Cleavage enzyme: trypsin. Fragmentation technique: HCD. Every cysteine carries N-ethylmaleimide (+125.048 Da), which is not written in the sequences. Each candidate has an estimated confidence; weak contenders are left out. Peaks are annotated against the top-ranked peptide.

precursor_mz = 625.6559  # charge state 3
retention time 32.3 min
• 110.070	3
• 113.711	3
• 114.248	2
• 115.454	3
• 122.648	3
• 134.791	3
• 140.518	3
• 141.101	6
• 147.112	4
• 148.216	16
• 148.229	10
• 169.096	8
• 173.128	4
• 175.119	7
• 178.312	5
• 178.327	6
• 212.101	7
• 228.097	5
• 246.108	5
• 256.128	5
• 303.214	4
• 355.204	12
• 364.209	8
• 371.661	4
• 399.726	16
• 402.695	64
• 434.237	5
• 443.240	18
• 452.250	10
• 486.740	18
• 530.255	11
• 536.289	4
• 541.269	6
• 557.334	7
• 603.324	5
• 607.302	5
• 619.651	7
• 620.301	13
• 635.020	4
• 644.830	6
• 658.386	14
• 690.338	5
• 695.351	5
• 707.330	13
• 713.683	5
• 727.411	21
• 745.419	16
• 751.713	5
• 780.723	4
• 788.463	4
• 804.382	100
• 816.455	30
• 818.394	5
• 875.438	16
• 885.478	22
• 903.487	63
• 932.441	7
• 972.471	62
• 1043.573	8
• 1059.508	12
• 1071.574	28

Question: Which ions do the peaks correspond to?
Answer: y1 (175.119) | y5 (620.301) | y6 (707.330) | y7 (804.382) | y7^2 (402.695) | y9 (972.471) | y9^2 (486.740) | y10 (1059.508) | y10^2 (530.255) | b5 (557.334) | b6 (658.386) | b7 (745.419) | b8 (816.455) | b9 (903.487) | b9^2 (452.250) | b11 (1071.574) | b11^2 (536.289) | b7-H2O (727.411) | b7-H2O^2 (364.209) | b8-H2O^2 (399.726) | b9-H2O (885.478) | b9-H2O^2 (443.240) | a8 (788.463) | parent-H2O^3 (619.651) | internal PA-CO (141.101) | internal PA (169.096) | internal SAS-H2O (228.097) | internal SAS (246.108) | internal ASP (256.128)

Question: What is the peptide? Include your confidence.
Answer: RISSLTSASPAPSTTQDR 0.99

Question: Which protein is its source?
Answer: BY PROTMAP: gi|472585368|gb|EMS22922.1| WD repeat protein [Rhodosporidium toruloides NP11] gi|647399522|emb|CDR44370.1| RHTO0S09e03180g1_1 [Rhodosporidium toruloides] (FGENESH: predicted gene_11.213, A0A0K3CRS0, Rhodotorula toruloides), residues 285 to 302; it is shared, with other genes numbering 1.

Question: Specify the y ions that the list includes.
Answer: y1, y5, y6, y7, y9 and y10.